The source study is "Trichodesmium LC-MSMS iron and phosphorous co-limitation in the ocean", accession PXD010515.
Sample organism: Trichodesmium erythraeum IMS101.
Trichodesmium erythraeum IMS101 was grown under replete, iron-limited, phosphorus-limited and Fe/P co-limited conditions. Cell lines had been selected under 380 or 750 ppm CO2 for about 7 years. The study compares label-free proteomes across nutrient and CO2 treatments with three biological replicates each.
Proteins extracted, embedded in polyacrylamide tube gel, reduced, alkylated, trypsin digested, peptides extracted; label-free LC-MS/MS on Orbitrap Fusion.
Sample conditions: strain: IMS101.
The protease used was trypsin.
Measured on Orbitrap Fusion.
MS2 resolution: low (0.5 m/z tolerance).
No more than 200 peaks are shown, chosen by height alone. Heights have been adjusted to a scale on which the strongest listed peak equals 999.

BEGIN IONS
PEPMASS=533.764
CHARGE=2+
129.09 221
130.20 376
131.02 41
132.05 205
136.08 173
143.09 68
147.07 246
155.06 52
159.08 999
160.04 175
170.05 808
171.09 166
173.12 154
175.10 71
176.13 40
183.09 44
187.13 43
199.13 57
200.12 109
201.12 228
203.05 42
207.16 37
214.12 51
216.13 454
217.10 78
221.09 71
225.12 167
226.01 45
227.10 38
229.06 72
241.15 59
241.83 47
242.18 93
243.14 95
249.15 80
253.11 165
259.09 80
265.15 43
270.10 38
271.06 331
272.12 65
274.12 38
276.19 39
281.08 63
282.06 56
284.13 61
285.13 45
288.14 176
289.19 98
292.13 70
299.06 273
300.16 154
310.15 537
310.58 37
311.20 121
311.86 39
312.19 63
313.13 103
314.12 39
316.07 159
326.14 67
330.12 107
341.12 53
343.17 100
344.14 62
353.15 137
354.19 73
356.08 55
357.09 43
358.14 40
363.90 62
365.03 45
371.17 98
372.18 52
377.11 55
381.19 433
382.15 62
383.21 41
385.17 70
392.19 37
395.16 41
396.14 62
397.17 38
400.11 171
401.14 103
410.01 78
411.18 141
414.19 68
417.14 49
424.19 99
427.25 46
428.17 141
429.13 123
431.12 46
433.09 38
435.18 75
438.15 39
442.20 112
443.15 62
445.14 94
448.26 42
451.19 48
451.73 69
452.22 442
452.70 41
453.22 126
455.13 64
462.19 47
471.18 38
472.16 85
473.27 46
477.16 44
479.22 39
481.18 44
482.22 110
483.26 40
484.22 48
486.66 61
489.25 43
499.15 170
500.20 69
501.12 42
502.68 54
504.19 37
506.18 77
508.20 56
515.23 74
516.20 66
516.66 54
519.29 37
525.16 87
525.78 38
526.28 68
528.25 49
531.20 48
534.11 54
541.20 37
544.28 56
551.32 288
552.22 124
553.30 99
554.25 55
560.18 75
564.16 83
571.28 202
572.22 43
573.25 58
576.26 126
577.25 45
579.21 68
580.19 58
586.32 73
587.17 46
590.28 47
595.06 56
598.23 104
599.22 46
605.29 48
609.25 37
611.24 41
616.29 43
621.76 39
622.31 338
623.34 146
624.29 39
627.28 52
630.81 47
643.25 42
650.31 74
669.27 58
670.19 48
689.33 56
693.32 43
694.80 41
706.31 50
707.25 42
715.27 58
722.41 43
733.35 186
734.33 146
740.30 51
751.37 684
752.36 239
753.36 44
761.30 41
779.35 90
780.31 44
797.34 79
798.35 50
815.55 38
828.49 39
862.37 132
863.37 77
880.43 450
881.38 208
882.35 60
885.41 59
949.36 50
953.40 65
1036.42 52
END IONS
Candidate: WEEAVAAYK
Confidence in the match: secure, 99%
Modified residues: none
Monoisotopic mass: 1065.5131 Da
Protein: TPR repeat (Tery_1499, Q115N9)
Position in protein: 263-271
Organism: Trichodesmium erythraeum
Stretches of unproven order: none
Fragment annotation: 129.09: y1-H2O; 136.08: Imm-Y; 147.07: y1; 288.14: a2; 310.15: y2; 316.07: b2; 381.19: y3; 382.15: y3 13C; 417.14: a3; 445.14: b3; 452.22: y4; 551.32: y5; 552.22: y5 13C; 622.31: y6; 623.34: y6 13C; 733.35: y7-H2O; 751.37: y7; 752.36: y7 13C; 862.37: y8-H2O; 880.43: y8; 881.38: y8 13C